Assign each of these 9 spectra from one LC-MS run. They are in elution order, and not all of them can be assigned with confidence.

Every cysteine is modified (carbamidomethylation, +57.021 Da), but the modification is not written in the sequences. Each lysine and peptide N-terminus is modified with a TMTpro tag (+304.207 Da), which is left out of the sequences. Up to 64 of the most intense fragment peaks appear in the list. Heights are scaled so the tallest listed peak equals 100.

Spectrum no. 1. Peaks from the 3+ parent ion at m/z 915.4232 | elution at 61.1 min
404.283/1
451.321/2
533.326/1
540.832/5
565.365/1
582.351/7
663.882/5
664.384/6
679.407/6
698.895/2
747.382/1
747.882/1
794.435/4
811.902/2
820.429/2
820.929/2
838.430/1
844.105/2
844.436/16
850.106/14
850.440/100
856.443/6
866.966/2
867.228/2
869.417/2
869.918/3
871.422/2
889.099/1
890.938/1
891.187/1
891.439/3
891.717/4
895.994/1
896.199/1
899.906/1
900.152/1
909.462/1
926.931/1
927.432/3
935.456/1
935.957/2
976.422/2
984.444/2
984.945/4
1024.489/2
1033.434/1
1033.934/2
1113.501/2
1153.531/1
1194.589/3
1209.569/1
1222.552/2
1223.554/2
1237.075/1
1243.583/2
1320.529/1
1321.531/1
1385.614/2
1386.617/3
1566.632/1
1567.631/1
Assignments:
451.321	y(1)+
565.365	y(2)+
679.407	y(3)+
794.435	y(4)+
909.462	y(5)+
1024.489	y(6)+
1153.531	y(7)+
1320.529	y(8)+
404.283	b(1)+
533.326	b(2)+
540.832	b(4)++
1033.434	b(11)++
1222.552	y(8)-H3PO4+
1385.614	y(9)-H3PO4+
1566.632	y(10)-H3PO4+
582.351	b(5)-H3PO4++
663.882	b(6)-H3PO4++
747.382	b(7)-H3PO4++
811.902	b(8)-H3PO4++
869.417	b(9)-H3PO4++
926.931	b(10)-H3PO4++
984.444	b(11)-H3PO4++
664.384	b(6)-H3PO4++ M+1
747.882	b(7)-H3PO4++ M+1
869.918	b(9)-H3PO4++ M+1
927.432	b(10)-H3PO4++ M+1
1033.934	b(11)++ M+1
1223.554	y(8)-H3PO4+ M+1
1321.531	y(8)+ M+1
1386.617	y(9)-H3PO4+ M+1
1567.631	y(10)-H3PO4+ M+1
Hits:
1. VEKDT[+79.9663]YS[+79.9663]EDDDNNK (0.99)
Precursor error: +1.1 ppm
Backbone bonds with an ion: 11 of 13
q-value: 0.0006
Observed mass: 2743.248 Da

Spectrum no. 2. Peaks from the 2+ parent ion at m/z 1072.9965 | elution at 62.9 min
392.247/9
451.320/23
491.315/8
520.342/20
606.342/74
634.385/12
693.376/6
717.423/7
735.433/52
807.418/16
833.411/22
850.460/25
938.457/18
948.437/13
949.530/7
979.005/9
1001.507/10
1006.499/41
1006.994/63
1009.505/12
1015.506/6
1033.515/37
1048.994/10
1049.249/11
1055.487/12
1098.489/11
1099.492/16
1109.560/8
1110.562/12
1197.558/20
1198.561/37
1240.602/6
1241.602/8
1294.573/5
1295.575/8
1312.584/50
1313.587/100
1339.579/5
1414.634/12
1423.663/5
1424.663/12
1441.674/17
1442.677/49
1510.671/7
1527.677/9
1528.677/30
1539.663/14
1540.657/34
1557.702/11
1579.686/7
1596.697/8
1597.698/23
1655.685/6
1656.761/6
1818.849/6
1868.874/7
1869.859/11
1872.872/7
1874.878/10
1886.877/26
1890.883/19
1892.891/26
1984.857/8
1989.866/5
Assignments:
451.320	y(1)+
833.411	y(4)+
948.437	y(5)+
1539.663	y(10)+
392.247	b(1)+
491.315	b(2)+
606.342	b(3)+
693.376	b(4)+
807.418	b(5)+
938.457	b(6)+
1098.489	b(7)+
1197.558	b(8)+
1312.584	b(9)+
1527.677	b(11)+
520.342	y(2)-H3PO4+
634.385	y(3)-H3PO4+
735.433	y(4)-H3PO4+
850.460	y(5)-H3PO4+
949.530	y(6)-H3PO4+
1109.560	y(7)-H3PO4+
1240.602	y(8)-H3PO4+
1441.674	y(10)-H3PO4+
1294.573	b(9)-H2O+
1596.697	b(12)-H3PO4+
1241.602	y(8)-H3PO4+ M+1
1295.575	b(9)-H2O+ M+1
Hits:
1. SVDSNMCVDTNS[+79.9663]K (0.99)
Precursor error: +0.4 ppm
Backbone bonds with an ion: 11 of 12
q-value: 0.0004
Observed mass: 2143.978 Da

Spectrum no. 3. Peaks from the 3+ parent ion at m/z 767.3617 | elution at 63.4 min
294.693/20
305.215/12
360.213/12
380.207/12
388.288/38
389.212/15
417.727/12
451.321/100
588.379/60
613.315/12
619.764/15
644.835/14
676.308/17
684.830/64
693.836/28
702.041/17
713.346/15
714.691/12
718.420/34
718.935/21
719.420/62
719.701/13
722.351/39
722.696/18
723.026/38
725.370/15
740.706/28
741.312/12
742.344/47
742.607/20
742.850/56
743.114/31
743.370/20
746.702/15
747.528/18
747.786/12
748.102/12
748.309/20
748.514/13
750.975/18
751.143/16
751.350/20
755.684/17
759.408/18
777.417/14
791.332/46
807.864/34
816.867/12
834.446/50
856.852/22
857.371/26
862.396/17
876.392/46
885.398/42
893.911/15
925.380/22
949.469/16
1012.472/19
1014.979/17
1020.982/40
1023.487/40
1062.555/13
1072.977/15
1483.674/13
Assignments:
451.321	y(1)+
588.379	y(2)+
294.693	y(2)++
719.420	y(3)+
360.213	y(3)++
834.446	y(4)+
417.727	y(4)++
949.469	y(5)+
1062.555	y(6)+
613.315	y(7)++
777.417	b(4)+
389.212	b(4)++
619.764	b(7)++
676.308	b(8)++
791.332	b(10)++
856.852	b(11)++
925.380	b(12)++
713.346	y(9)-H3PO4++
759.408	b(4)-H2O+
380.207	b(4)-H2O++
684.830	b(9)-H3PO4++
1483.674	b(10)-H3PO4+
742.344	b(10)-H3PO4++
807.864	b(11)-H3PO4++
876.392	b(12)-H3PO4++
305.215	cleaved tag
742.850	b(10)-H3PO4++ M+1
Hits:
1. NRSDS[+79.9663]MYLDDMHK (0.98)
Precursor error: +0.4 ppm
Backbone bonds with an ion: 8 of 12
Observed mass: 2299.063 Da

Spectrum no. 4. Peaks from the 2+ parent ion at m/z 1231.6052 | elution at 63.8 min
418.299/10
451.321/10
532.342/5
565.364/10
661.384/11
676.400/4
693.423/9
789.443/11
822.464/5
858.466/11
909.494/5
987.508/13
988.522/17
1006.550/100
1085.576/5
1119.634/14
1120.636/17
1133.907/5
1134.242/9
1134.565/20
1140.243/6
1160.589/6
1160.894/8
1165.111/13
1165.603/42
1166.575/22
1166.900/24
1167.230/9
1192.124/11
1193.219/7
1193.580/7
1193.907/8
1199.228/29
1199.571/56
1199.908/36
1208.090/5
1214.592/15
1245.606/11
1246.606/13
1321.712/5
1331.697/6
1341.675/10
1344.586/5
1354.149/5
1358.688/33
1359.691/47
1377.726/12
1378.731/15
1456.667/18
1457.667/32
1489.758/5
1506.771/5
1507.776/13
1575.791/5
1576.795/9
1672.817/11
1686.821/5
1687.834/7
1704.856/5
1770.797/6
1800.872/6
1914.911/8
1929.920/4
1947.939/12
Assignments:
451.321	y(1)+
565.364	y(2)+
693.423	y(3)+
822.464	y(4)+
909.494	y(5)+
1006.550	y(6)+
1119.634	y(7)+
1377.726	y(10)+
1506.771	y(11)+
418.299	b(1)+
532.342	b(2)+
661.384	b(3)+
789.443	b(4)+
1456.667	b(10)+
676.400	y(3)-NH3+
1489.758	y(11)-NH3+
1575.791	y(12)-H3PO4+
858.466	b(5)-H3PO4+
987.508	b(6)-H3PO4+
1245.606	b(9)-H3PO4+
1358.688	b(10)-H3PO4+
1120.636	y(7)+ M+1
1246.606	b(9)-H3PO4+ M+1
1359.691	b(10)-H3PO4+ M+1
1378.731	y(10)+ M+1
Hits:
1. INEQS[+79.9663]EGSNLPSEQNK (0.99)
Precursor error: -1.0 ppm
Backbone bonds with an ion: 13 of 15
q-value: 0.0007
Observed mass: 2461.196 Da

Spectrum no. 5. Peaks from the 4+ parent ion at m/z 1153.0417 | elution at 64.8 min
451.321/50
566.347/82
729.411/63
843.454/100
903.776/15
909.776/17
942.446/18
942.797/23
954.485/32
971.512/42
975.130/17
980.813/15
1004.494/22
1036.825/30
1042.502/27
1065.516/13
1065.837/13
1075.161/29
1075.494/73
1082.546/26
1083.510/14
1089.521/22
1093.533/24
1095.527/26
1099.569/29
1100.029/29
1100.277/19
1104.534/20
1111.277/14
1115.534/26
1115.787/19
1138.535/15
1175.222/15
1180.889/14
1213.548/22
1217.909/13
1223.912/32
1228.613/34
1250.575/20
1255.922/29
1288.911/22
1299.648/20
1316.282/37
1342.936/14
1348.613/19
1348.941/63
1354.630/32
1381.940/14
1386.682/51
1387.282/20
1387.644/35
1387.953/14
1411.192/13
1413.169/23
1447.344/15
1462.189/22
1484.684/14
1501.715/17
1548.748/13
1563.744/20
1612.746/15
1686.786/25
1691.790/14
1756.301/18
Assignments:
451.321	y(1)+
566.347	y(2)+
729.411	y(3)+
843.454	y(4)+
971.512	y(5)+
1099.569	y(6)+
1228.613	y(7)+
1299.648	y(8)+
1386.682	y(9)+
1501.715	y(10)+
1686.786	y(12)+
1462.189	b(20)++
975.130	b(20)+++
1036.825	b(22)+++
1075.161	b(23)+++
1213.548	b(27)+++
1348.613	b(30)+++
954.485	y(5)-NH3+
1082.546	y(6)-NH3+
1484.684	y(10)-NH3+
1563.744	b(12)-H3PO4+
1691.790	b(13)-H3PO4+
1075.494	b(23)+++ M+1
1348.941	b(30)+++ M+1
Hits:
1. S[+79.9663]SSNSHVESNTFQNKEETEVNADSAEQQNYDK (0.35)
2. SSSNS[+79.9663]HVESNTFQNKEETEVNADSAEQQNYDK (0.20)
3. SS[+79.9663]SNSHVESNTFQNKEETEVNADSAEQQNYDK (0.15)
4. SSS[+79.9663]NSHVESNTFQNKEETEVNADSAEQQNYDK (0.10)
These differ only in where the modification sits.
Observed mass: 4608.138 Da

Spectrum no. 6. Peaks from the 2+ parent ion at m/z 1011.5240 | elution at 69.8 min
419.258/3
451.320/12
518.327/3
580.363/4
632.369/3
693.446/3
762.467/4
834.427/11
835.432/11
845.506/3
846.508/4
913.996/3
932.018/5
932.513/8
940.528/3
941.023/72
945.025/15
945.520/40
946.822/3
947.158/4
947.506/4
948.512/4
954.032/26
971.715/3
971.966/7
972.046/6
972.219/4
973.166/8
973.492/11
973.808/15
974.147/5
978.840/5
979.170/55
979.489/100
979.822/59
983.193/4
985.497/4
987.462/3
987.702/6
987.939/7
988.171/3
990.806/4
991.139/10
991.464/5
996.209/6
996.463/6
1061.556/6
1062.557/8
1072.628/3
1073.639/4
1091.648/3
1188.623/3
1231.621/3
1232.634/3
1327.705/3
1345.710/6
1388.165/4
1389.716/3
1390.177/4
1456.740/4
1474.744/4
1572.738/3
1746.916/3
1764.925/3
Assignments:
451.320	y(1)+
580.363	y(2)+
693.446	y(3)+
1188.623	y(7)+
419.258	b(1)+
518.327	b(2)+
632.369	b(3)+
834.427	b(5)+
947.506	b(6)+
1061.556	b(7)+
762.467	y(4)-H3PO4+
1231.621	b(9)-H3PO4+
835.432	b(5)+ M+1
948.512	b(6)+ M+1
1062.557	b(7)+ M+1
1232.634	b(9)-H3PO4+ M+1
Hits:
1. NVNSDINTS[+79.9663]IEK (0.70)
2. NVNSDINT[+79.9663]SIEK (0.20)
These differ only in where the modification sits.
Observed mass: 2021.033 Da

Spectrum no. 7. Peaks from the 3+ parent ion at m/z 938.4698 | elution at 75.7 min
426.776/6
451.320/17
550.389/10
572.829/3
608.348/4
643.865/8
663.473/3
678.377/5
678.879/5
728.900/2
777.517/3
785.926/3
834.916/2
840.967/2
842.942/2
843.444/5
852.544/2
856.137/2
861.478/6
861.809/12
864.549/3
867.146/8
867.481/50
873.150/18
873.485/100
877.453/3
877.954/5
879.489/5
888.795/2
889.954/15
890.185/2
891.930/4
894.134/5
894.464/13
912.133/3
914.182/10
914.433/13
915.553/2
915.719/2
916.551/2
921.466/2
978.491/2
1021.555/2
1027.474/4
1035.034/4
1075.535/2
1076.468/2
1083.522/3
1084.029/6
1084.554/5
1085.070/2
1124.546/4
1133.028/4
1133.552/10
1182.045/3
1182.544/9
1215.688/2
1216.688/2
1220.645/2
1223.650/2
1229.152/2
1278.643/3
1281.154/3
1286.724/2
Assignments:
451.320	y(1)+
550.389	y(2)+
663.473	y(3)+
777.517	y(4)+
864.549	y(5)+
852.544	b(2)+
426.776	b(2)++
572.829	b(4)++
1215.688	b(5)+
608.348	b(5)++
1286.724	b(6)+
643.865	b(6)++
834.916	b(9)++
891.930	b(10)++
1182.045	b(15)++
678.377	b(7)-H3PO4++
728.900	b(8)-H3PO4++
785.926	b(9)-H3PO4++
842.942	b(10)-H3PO4++
1083.522	b(14)-H3PO4++
678.879	b(7)-H3PO4++ M+1
843.444	b(10)-H3PO4++ M+1
1084.029	b(14)-H3PO4++ M+1
1216.688	b(5)+ M+1
Hits:
1. KDEYAAS[+79.9663]TNNS[+79.9663]SNLVK (0.85)
2. KDEYAAS[+79.9663]TNNSS[+79.9663]NLVK (0.10)
These differ only in where the modification sits.
Precursor error: +0.3 ppm
Backbone bonds with an ion: 11 of 15
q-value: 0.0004
Observed mass: 2812.388 Da

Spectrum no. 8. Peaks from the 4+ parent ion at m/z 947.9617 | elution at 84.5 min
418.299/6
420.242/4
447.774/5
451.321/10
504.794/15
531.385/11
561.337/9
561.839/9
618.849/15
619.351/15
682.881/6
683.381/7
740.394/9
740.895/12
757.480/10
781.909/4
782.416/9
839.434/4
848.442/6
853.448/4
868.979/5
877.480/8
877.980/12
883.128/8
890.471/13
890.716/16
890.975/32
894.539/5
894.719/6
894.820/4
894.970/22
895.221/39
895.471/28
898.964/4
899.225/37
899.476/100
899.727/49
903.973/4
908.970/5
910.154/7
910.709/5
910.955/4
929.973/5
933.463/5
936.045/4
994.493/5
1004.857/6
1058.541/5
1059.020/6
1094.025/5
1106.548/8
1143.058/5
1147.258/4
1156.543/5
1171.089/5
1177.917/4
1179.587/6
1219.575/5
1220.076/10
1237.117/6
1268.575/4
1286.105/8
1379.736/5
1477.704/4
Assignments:
451.321	y(1)+
418.299	b(1)+
531.385	b(2)+
757.480	b(4)+
894.539	b(5)+
447.774	b(5)++
504.794	b(6)++
561.337	b(7)++
618.849	b(8)++
682.881	b(9)++
740.394	b(10)++
877.480	y(5)-H2O+
1106.548	y(13)-H3PO4++
1268.575	y(15)-NH3++
781.909	b(11)-H3PO4++
561.839	b(7)++ M+1
619.351	b(8)++ M+1
683.381	b(9)++ M+1
740.895	b(10)++ M+1
Hits:
1. ILPEHNIDQDT[+79.9663]NYEES[+79.9663]VKNENSK (0.50)
2. ILPEHNIDQDT[+79.9663]NYEESVKNENS[+79.9663]K (0.15)
3. ILPEHNIDQDTNY[+79.9663]EES[+79.9663]VKNENSK (0.10)
4. ILPEHNIDQDTNYEES[+79.9663]VKNENS[+79.9663]K (0.10)
These differ only in where the modification sits.
Observed mass: 3787.818 Da

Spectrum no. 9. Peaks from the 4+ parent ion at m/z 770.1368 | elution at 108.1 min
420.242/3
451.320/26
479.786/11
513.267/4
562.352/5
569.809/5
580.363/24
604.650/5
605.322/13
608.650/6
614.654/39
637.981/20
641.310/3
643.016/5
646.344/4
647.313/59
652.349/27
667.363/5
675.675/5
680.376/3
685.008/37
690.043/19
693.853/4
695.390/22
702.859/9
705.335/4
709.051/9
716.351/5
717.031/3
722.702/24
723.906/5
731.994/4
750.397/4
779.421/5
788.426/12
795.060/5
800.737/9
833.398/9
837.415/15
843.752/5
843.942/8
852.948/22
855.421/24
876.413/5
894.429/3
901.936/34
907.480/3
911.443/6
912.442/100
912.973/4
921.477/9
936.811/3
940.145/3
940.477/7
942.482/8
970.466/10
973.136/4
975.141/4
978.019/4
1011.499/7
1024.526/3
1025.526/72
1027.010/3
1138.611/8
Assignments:
451.320	y(1)+
580.363	y(2)+
695.390	y(3)+
855.421	y(4)+
912.442	y(5)+
1025.526	y(6)+
513.267	y(6)++
1138.611	y(7)+
569.809	y(7)++
702.859	y(9)++
1011.499	y(14)++
420.242	b(1)+
716.351	b(9)++
837.415	b(11)++
901.936	b(12)++
970.466	b(13)++
647.313	b(13)+++
1027.010	b(14)++
685.008	b(14)+++
722.702	b(15)+++
795.060	b(17)+++
833.398	b(18)+++
876.413	b(19)+++
562.352	y(2)-H2O+
894.429	y(5)-H2O+
693.853	y(9)-H2O++
479.786	b(6)-H3PO4++
667.363	b(9)-H3PO4++
723.906	b(10)-H3PO4++
788.426	b(11)-H3PO4++
852.948	b(12)-H3PO4++
921.477	b(13)-H3PO4++
978.019	b(14)-H3PO4++
Hits:
1. DRLISS[+79.9663]NNFIEEHIIGCDEK (0.60)
2. DRLIS[+79.9663]SNNFIEEHIIGCDEK (0.40)
These differ only in where the modification sits.
Observed mass: 3076.518 Da

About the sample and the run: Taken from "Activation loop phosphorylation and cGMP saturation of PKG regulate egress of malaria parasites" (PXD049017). In terms of species, the sample is from Plasmodium falciparum 3D7. Sample conditions: strain: 3D7; material: schizonts; treatment: compound 2 for 2 h then washout for 15 min; extract: phosphopeptides (SMOAC TiO2 and Fe-NTA), high pH reversed-phase fraction; tmt mix: PKG-GFP control, pkg T695A and pkg T695E lines (rapamycin treated), 3 biological x 2 technical replicates; fraction: 4. enzyme=trypsin. Instrument: Orbitrap Eclipse; fragmentation: CID.